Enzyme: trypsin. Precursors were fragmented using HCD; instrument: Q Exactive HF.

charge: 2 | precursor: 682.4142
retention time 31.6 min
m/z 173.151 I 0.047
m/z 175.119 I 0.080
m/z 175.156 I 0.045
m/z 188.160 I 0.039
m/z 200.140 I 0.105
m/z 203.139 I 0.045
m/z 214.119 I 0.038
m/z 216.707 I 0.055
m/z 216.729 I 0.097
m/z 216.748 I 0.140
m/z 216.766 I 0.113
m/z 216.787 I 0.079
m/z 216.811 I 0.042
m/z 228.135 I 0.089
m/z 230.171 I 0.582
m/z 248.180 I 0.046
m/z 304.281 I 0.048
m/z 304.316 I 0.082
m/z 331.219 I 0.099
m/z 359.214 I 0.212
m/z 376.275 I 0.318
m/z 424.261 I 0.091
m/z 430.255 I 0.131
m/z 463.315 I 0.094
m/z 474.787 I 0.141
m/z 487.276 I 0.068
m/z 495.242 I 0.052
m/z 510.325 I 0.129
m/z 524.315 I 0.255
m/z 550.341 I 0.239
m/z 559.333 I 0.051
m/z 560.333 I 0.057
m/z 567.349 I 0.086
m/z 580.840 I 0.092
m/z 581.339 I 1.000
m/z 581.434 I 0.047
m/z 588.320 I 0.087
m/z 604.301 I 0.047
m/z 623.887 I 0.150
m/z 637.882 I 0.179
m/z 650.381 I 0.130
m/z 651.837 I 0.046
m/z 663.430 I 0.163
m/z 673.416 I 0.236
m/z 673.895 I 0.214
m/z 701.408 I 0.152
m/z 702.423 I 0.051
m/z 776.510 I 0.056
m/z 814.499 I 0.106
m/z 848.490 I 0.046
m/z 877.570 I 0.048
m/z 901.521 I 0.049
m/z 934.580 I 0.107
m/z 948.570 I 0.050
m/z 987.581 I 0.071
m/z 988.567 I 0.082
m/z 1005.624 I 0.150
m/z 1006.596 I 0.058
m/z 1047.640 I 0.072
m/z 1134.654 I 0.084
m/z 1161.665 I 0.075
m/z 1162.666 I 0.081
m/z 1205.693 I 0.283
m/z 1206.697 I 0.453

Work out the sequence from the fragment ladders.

The neutral mass is 1362.814 Da for the 2+ precursor at m/z 682.4142.

The y series goes from the C-terminus, and its starting value is water plus a proton (19.018):
y1 376.275: +357.257 = K(+229.16)
y2 463.315: +87.040 = S
y3 550.341: +87.026 = S
y4 663.430: +113.089 = L/I
y5 776.510: +113.080 = L/I
y6 877.570: +101.060 = T
y7 934.580: +57.010 = G
y8 1005.624: +71.044 = A
Subtract the last y ion from the whole peptide (MH+): 358.20 = E with the terminal +229.16

With a proton (1.007) as the starting point, the b ladder from the N-terminus reads:
b1 359.214: +358.207 = E with the terminal +229.16
b2 430.255: +71.041 = A
b3 487.276: +57.021 = G
b4 588.320: +101.044 = T
b5 701.408: +113.088 = L/I
b6 814.499: +113.091 = L/I
b7 901.521: +87.022 = S
b8 988.567: +87.046 = S
Beyond the last b ion, up to the whole peptide (MH+, less water): 357.24 = K(+229.16)

Calculated mass 1362.812 Da; matched peptide [+229.1629]-EAGTLLSSK[+229.1629]. Caveat: nothing in these steps tells L from I.

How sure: 99%
Peak annotations:
230.171,intact tag
331.219,a1+
359.214,b1+
376.275,y1+
430.255,b2+
463.315,y2+
487.276,b3+
550.341,y3+
560.333,a4+
588.320,b4+
663.430,y4+
673.416,prec-H2O++
673.895,prec-NH3++
701.408,b5+
776.510,y5+
814.499,b6+
877.570,y6+
901.521,b7+
934.580,y7+
988.567,b8+
1005.624,y8+